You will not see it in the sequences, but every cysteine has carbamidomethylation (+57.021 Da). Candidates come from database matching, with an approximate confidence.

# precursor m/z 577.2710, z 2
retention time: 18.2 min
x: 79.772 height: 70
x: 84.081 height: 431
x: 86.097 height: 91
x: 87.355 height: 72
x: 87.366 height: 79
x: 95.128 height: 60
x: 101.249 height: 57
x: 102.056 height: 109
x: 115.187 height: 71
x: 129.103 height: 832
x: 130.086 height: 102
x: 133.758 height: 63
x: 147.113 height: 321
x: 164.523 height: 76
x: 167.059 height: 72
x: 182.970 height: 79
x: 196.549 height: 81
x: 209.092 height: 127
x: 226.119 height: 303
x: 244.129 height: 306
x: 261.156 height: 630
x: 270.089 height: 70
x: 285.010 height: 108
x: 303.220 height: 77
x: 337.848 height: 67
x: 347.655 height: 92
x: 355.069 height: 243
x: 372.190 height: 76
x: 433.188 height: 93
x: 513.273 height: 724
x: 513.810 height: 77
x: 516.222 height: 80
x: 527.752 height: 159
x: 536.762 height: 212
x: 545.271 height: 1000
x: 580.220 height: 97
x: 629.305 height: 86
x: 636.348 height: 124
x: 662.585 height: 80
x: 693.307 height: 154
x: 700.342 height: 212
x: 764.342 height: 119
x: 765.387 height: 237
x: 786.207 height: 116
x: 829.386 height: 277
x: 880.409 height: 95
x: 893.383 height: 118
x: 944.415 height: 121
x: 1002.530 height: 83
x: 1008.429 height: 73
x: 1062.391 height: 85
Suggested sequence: RM(ox)EM(ox)LAENK [0.99]
PTMs: oxidation on M2 and oxidation on M4; Precursor mass error: +0.6 ppm; Cleavages seen: 6 of 8; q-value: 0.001; Observed mass: 1152.527 Da
Fragment assignments:
x: 79.772 height: 70 label: unknown
x: 84.081 height: 431 label: immonium K-NH3
x: 86.097 height: 91 label: immonium L/I
x: 87.355 height: 72 label: unknown
x: 87.366 height: 79 label: unknown
x: 95.128 height: 60 label: unknown
x: 101.249 height: 57 label: unknown
x: 102.056 height: 109 label: immonium E
x: 115.187 height: 71 label: unknown
x: 129.103 height: 832 label: y1-H2O
x: 130.086 height: 102 label: y1-NH3
x: 133.758 height: 63 label: unknown
x: 147.113 height: 321 label: y1
x: 164.523 height: 76 label: unknown
x: 167.059 height: 72 label: unknown
x: 182.970 height: 79 label: unknown
x: 196.549 height: 81 label: unknown
x: 209.092 height: 127 label: unknown
x: 226.119 height: 303 label: unknown
x: 244.129 height: 306 label: y2-NH3
x: 261.156 height: 630 label: y2
x: 270.089 height: 70 label: unknown
x: 285.010 height: 108 label: unknown
x: 303.220 height: 77 label: unknown
x: 337.848 height: 67 label: unknown
x: 347.655 height: 92 label: unknown
x: 355.069 height: 243 label: unknown
x: 372.190 height: 76 label: y3-H2O
x: 433.188 height: 93 label: b3
x: 513.273 height: 724 label: unknown
x: 513.810 height: 77 label: unknown
x: 516.222 height: 80 label: b4-CH4SO
x: 527.752 height: 159 label: unknown
x: 536.762 height: 212 label: unknown
x: 545.271 height: 1000 label: prec-CH4SO++
x: 580.220 height: 97 label: b4
x: 629.305 height: 86 label: b5-CH4SO
x: 636.348 height: 124 label: unknown
x: 662.585 height: 80 label: unknown
x: 693.307 height: 154 label: b5
x: 700.342 height: 212 label: b6-CH4SO
x: 764.342 height: 119 label: b6
x: 765.387 height: 237 label: unknown
x: 786.207 height: 116 label: unknown
x: 829.386 height: 277 label: b7-CH4SO
x: 880.409 height: 95 label: unknown
x: 893.383 height: 118 label: b7
x: 944.415 height: 121 label: unknown
x: 1002.530 height: 83 label: unknown
x: 1008.429 height: 73 label: unknown
x: 1062.391 height: 85 label: unknown

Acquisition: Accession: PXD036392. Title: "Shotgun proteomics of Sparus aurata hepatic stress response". The specimen is from Sparus aurata. Digest: trypsin. Source instrument: Q Exactive.